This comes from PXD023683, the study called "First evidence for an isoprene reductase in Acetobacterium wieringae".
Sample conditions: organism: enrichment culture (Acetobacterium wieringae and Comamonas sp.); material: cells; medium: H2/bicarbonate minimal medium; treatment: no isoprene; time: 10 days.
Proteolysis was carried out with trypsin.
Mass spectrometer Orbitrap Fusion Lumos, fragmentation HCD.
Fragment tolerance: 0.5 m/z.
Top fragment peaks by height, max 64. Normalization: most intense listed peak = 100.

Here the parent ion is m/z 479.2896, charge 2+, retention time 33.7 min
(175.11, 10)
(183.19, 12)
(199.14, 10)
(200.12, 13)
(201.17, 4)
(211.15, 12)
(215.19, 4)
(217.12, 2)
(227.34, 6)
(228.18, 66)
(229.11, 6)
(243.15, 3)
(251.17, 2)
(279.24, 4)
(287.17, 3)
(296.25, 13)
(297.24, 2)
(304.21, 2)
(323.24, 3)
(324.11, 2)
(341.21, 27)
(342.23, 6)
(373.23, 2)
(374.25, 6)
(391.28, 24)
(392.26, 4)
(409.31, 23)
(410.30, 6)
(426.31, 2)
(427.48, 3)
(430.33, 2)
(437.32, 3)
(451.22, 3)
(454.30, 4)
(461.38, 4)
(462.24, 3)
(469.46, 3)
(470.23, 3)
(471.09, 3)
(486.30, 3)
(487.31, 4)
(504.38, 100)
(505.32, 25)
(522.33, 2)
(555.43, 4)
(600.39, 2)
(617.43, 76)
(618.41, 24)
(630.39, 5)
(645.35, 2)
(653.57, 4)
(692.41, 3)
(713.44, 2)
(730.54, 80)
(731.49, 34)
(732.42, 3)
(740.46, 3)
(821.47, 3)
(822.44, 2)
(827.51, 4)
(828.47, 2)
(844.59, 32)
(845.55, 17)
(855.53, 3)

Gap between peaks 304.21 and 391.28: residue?
Gap of 87.07 observed, consistent with residue mass 87.03 for serine (S).

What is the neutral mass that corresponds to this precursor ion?
Computed: 956.565 Da. Method: (m/z − 1.00728) × 2.

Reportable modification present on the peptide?
No, none to report.

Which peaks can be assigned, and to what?
ion	m/z
y1	175.11
a2	200.12
b2-NH3	211.15
b2	228.18
y2-NH3	287.17
y2	304.21
b3-H2O	323.24
b3	341.21
y3-H2O	373.23
y3-NH3	374.25
y3	391.28
y3 13C	392.26
b4-NH3	437.32
b4	454.30
y4-H2O	486.30
y4-NH3	487.31
y4	504.38
y4 13C	505.32
y5-NH3	600.39
y5	617.43
y5 13C	618.41
y6-NH3	713.44
y6	730.54
y6 13C	731.49
y7-NH3	827.51
y7-NH3 13C	828.47
y7	844.59
y7 13C	845.55

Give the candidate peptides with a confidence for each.
LNLILSER (99%)

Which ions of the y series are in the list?
y1, y2, y3, y4, y5, y6 and y7.